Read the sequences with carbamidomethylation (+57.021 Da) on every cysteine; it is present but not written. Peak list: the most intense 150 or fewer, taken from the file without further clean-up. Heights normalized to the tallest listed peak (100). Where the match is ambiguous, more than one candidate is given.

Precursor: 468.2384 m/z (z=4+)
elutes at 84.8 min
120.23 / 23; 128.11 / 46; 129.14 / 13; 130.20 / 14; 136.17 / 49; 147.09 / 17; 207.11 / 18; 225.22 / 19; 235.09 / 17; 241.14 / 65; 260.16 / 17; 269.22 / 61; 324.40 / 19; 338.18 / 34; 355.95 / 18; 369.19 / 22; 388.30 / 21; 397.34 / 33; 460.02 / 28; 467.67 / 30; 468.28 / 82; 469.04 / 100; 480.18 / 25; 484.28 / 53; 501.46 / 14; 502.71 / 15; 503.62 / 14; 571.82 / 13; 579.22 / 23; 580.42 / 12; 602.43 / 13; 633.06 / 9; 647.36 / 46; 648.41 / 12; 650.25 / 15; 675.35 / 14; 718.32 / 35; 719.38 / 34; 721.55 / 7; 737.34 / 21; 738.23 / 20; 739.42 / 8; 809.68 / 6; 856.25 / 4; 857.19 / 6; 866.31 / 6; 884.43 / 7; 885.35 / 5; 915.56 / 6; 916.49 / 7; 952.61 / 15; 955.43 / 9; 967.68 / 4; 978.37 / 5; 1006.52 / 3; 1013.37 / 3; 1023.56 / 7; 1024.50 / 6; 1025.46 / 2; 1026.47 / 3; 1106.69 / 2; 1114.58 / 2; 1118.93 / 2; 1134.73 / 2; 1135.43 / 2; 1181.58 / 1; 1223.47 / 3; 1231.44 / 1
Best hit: (+26)-IEPNMHVASFAYSHIK - 85%
Modified residues: an acetaldehyde adduct on the N-terminus; Precursor mass error: +0.1 ppm; Intensity explained: 46%; Bond coverage: 11 of 15; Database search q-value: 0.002; Measured neutral mass: 1868.924 Da; Stretches of unproven order: P3-N4, M5-V7, S9-F10
Annotation:
y1 147.09
y2 260.16
y3 397.34
y4 484.28
y5 647.36
y5^2 324.40
y6 718.32
y8 952.61
y9 1023.56
y15^2 866.31
b2 269.22
b4 480.18
b8^2 460.02
b11 1223.47
b13^2 737.34
y9-NH3 1006.52
b10-H2O 1134.73
b10-NH3 1135.43
a2 241.14
a3 338.18
F immonium 120.23
Y immonium 136.17
y5+i 648.41
y9+i 1024.50

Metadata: Sample: Danio rerio. Sample details: material: extracellular vesicles. Enzymatic digestion was performed using trypsin. MS/MS on LTQ Orbitrap, fragmentation by HCD. Low-resolution MS/MS; allow 0.5 m/z on fragment masses.